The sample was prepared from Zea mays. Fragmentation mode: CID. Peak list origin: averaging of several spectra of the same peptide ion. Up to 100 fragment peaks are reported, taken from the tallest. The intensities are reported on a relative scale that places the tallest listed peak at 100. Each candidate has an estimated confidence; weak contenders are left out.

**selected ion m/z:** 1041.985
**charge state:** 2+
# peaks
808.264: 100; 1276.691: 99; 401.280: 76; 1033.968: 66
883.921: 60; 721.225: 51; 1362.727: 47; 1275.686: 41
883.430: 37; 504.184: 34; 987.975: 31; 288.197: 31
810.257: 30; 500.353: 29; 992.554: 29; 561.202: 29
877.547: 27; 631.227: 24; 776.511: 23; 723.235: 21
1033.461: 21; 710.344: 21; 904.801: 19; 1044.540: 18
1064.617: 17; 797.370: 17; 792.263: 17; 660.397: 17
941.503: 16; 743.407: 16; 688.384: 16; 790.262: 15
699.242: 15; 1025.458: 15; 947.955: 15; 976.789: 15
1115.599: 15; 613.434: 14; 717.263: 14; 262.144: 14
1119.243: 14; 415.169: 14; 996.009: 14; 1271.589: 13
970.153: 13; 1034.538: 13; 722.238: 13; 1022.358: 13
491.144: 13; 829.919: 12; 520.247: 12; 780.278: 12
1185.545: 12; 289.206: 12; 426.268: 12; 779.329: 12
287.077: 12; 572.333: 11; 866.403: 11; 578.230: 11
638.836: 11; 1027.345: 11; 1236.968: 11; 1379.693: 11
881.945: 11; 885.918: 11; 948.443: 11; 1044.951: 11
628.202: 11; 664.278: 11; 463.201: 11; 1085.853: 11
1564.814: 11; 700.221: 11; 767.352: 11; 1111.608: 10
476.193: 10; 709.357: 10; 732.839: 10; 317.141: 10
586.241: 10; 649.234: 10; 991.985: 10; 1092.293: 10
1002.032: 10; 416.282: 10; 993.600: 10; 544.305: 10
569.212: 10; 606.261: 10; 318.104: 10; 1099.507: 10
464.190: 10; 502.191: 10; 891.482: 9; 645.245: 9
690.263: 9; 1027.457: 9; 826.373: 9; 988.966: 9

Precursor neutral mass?
2081.955 Da, obtained as 2 × (m/z − 1.00728).

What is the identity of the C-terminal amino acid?
Residue: arginine (R).

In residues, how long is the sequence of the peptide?
It has 18 residues.

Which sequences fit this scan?
MGEWGC(cam)SPDADTYLVLIR (secure, 99%)

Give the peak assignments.
- 288.197: y2+
- 289.206: y2+ 13C
- 318.104: b3+
- 401.280: y3+
- 476.193: a4+
- 500.353: y4+
- 504.184: b4+
- 561.202: b5+
- 613.434: y5+
- 721.225: b6+
- 722.238: b6+ 13C
- 776.511: y6+
- 780.278: a7+
- 790.262: b7-H2O+
- 808.264: b7+
- 877.547: y7+
- 883.430: y15++
- 883.921: y15++ 13C
- 947.955: y16++
- 948.443: y16++ 13C
- 992.554: y8+
- 1033.461: parent-NH3++
- 1275.686: y11+
- 1362.727: y12+

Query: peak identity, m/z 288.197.
You are looking at y2+ at m/z 288.197, which corresponds to the last 2 residues (IR), charge 1+.